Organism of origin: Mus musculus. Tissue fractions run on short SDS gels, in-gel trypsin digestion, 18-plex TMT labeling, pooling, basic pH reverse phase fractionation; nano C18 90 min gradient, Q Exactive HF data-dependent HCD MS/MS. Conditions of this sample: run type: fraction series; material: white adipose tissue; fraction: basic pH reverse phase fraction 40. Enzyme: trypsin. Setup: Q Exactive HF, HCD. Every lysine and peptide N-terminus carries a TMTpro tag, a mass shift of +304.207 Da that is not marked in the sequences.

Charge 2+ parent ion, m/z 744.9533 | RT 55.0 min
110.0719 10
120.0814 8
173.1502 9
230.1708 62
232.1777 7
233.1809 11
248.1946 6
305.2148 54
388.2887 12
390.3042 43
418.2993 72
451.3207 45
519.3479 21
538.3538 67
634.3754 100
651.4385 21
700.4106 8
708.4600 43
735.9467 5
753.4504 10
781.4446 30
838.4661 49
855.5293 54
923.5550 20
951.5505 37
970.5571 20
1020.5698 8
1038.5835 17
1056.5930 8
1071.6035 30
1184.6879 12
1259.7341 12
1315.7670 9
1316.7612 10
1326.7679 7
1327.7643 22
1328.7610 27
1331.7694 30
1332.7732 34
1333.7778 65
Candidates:
1. LTDFGLSK [60%]
2. ITDFGLSK [35%]
Mass alone cannot separate the I and L versions.
Observed mass: 1487.892 Da
Assignments for the first candidate:
y1: 451.3207
y2: 538.3538
y3: 651.4385
y4: 708.4600
y5: 855.5293
y6: 970.5571
y7: 1071.6035
b1: 418.2993
b2: 519.3479
b3: 634.3754
b4: 781.4446
b5: 838.4661
b6: 951.5505
b7: 1038.5835
b7-H2O: 1020.5698
a1: 390.3042
a4: 753.4504
a6: 923.5550
precursor-H2O++: 735.9467
Imm-F: 120.0814
whole tag: 305.2148